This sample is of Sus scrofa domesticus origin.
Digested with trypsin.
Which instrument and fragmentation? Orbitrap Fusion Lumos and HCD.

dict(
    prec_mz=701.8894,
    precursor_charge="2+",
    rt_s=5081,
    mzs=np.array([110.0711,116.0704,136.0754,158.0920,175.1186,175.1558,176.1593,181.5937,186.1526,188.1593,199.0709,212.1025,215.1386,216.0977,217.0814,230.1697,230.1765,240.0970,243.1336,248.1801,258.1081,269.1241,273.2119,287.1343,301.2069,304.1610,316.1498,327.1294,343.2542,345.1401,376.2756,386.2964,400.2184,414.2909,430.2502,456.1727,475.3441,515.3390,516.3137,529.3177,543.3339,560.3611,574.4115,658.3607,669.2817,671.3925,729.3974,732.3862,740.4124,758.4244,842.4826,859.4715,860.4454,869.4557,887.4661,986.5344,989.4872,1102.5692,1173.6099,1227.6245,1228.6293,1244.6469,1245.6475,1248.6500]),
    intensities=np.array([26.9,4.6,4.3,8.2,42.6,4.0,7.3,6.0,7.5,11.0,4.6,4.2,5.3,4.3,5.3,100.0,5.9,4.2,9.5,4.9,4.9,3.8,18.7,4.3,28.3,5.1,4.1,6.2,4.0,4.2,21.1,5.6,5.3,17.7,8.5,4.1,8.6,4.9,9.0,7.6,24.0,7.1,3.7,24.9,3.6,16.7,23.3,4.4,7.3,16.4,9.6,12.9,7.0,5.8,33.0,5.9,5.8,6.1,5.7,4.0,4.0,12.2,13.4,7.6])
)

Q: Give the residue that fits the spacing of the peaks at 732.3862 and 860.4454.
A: The gap equals 128.0592 and corresponds to glutamine (Q), which has a residue mass of 128.0586.

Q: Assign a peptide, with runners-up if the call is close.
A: (tmt)-ALEQSEVLER (prob. 99%)

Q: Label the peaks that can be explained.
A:
- 175.1186: y1
- 304.1610: y2
- 516.3137: y4
- 732.3862: y6
- 860.4454: y7
- 989.4872: y8
- 1102.5692: y9
- 301.2069: b1
- 414.2909: b2
- 543.3339: b3
- 671.3925: b4
- 758.4244: b5
- 887.4661: b6
- 986.5344: b7
- 158.0920: y1-17
- 287.1343: y2-17
- 400.2184: y3-17
- 740.4124: b5-18
- 869.4557: b6-18
- 273.2119: a1
- 386.2964: a2
- 515.3390: a3
- 859.4715: a6
- 316.1498: int(SEV)
- 327.1294: int(EQS-18)
- 345.1401: int(EQS)
- 230.1697: intact tag

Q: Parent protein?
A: Nuclease EXOG, mitochondrial (A0A8D1Q4B3), residues 446 to 455 (other genes whose proteins hold it: 9).